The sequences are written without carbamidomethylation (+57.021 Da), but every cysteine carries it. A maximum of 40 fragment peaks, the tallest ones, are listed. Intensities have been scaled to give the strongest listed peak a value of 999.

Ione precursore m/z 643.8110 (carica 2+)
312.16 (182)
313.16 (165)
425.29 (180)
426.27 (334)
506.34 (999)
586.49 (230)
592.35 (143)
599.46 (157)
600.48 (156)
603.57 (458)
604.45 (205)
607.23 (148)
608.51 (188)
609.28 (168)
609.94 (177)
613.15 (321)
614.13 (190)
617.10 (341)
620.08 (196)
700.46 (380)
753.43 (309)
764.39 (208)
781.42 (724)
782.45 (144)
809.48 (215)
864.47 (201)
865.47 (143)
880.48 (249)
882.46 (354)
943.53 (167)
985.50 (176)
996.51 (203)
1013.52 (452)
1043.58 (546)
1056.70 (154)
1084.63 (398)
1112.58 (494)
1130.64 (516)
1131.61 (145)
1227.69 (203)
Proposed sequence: RSYASSETMVR
Conf.: 0.99
Share of listed intensity explained: 50%
Source protein: Glial fibrillary acidic protein (Gfap, P47819)
Location: 11-21
Taxon: Rattus norvegicus
Observed mass: 1285.607 Da
Order taken from the database: S5-E7
Assignments:
312.16 (182) (n/a)
313.16 (165) (n/a)
425.29 (180) (n/a)
426.27 (334) (n/a)
506.34 (999) (y4)
586.49 (230) (n/a)
592.35 (143) (n/a)
599.46 (157) (n/a)
600.48 (156) (n/a)
603.57 (458) (n/a)
604.45 (205) (n/a)
607.23 (148) (n/a)
608.51 (188) (n/a)
609.28 (168) (n/a)
609.94 (177) (n/a)
613.15 (321) (n/a)
614.13 (190) (n/a)
617.10 (341) (n/a)
620.08 (196) (n/a)
700.46 (380) (n/a)
753.43 (309) (n/a)
764.39 (208) (b7-NH3)
781.42 (724) (b7)
782.45 (144) (b7+i)
809.48 (215) (y7)
864.47 (201) (b8-H2O)
865.47 (143) (n/a)
880.48 (249) (y8)
882.46 (354) (b8)
943.53 (167) (n/a)
985.50 (176) (a9)
996.51 (203) (b9-NH3)
1013.52 (452) (b9)
1043.58 (546) (y9)
1056.70 (154) (n/a)
1084.63 (398) (n/a)
1112.58 (494) (b10)
1130.64 (516) (y10)
1131.61 (145) (y10+i)
1227.69 (203) (n/a)

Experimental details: Cleaved with trypsin. Fragment masses are of low resolution, good to about 0.5 m/z.